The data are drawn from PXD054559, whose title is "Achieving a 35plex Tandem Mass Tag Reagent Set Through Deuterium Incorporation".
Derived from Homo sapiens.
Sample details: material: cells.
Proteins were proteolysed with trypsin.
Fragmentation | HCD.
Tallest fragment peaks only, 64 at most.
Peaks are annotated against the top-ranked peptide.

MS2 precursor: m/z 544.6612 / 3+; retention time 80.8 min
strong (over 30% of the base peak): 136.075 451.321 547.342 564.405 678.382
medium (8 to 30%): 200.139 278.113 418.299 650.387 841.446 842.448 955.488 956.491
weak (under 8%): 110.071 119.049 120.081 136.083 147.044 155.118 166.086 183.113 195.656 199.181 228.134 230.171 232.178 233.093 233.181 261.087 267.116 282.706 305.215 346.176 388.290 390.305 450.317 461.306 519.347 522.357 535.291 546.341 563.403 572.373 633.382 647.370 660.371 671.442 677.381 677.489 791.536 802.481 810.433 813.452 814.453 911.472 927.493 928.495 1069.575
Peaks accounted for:
Y immonium: 136.075
internal NI-CO: 200.139
internal NI: 228.134
internal YN: 278.113
y2++: 282.706
intact tag: 305.215
a1: 390.305
b1: 418.299
y1: 451.321
a2: 519.347
b2: 547.342
y2: 564.405
a3: 650.387
b3-H2O: 660.371
y3: 677.489
b3: 678.382
y4: 791.536
a4: 813.452
a4 isotope: 814.453
b4: 841.446
b4 isotope: 842.448
a5: 927.493
a5 isotope: 928.495
b5: 955.488
Sequences that fit: {"[TMTpro]-LEMYNILK[TMTpro]": 0.99}
Chemical formula: C63[13C]14H128N12[15N]4O19S
Calculated mass: 1630.9613 Da
Share of listed intensity explained: 83%
Bonds covered: 7 of 7
Source protein: Threonine--tRNA ligase 1, cytoplasmic (TARS1, P26639)
Residues: 58-65
Organism: Homo sapiens
Neutral mass: 1630.962 Da
Order taken from the database: none